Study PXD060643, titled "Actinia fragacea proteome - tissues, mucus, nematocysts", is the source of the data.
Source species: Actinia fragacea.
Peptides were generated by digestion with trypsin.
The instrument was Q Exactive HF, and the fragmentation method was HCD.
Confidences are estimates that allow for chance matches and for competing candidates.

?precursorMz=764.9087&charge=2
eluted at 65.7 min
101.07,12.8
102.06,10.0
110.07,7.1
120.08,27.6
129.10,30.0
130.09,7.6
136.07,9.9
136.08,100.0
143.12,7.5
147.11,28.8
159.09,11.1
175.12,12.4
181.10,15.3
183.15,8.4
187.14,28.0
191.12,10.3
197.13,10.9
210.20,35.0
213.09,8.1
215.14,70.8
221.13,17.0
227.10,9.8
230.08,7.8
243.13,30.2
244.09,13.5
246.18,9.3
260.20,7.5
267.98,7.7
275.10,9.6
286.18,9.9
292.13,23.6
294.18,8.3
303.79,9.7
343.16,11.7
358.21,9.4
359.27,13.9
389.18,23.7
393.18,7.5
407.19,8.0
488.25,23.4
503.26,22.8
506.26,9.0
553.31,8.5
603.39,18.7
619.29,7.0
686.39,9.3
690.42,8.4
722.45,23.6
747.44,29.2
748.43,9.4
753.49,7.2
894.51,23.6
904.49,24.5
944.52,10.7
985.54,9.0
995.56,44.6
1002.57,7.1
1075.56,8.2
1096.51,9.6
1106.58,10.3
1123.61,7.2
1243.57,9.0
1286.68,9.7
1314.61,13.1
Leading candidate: EIYQTFGSPFLVK
Estimated probability: 0.99
Calculated monoisotopic mass: 1527.7973 Da
Error: +3.6 ppm
Intensity explained: 55%
Bonds covered: 10 of 12
Explained peaks: 101.07 -> Q immonium, 102.06 -> a1, 120.08 -> F immonium, 129.10 -> y1-H2O, 130.09 -> y1-NH3, 136.08 -> Y immonium, 147.11 -> y1, 215.14 -> a2, 243.13 -> b2, 246.18 -> y2, 292.13 -> YQ internal, 358.21 -> PFL internal, 359.27 -> y3, 389.18 -> FGSP internal, 393.18 -> YQT internal, 506.26 -> IYQT internal, 553.31 -> y10-H2O^2+, 603.39 -> y5, 690.42 -> y6, 747.44 -> y7, 894.51 -> y8, 995.56 -> y9, 1106.58 -> y10-NH3, 1123.61 -> y10, 1286.68 -> y11